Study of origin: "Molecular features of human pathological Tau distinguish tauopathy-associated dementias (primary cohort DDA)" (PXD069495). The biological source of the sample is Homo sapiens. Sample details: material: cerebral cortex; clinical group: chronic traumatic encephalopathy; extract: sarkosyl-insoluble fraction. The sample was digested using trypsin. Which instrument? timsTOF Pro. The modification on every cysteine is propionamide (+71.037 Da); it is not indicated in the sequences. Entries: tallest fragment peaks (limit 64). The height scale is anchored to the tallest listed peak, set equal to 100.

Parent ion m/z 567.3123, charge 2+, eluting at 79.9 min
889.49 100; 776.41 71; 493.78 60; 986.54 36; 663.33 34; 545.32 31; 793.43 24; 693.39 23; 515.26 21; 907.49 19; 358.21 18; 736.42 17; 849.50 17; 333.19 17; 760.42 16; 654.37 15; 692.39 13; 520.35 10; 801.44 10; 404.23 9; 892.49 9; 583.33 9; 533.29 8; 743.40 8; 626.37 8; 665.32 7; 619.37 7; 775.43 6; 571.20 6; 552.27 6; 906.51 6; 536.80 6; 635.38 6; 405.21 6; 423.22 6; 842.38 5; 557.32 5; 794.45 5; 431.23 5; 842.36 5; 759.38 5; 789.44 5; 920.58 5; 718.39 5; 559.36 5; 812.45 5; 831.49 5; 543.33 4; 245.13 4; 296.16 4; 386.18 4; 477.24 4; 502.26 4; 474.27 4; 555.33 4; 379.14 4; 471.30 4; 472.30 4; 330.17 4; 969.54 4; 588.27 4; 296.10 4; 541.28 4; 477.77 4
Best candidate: MLLLCRWK
Est. probability: 0.75
Fragment matches:
245.13	b2
333.19	y2
358.21	b3
471.30	b4
557.32	internal-LLCR
663.33	y4
759.38	y5-NH3
776.41	y5
801.44	b6
889.49	y6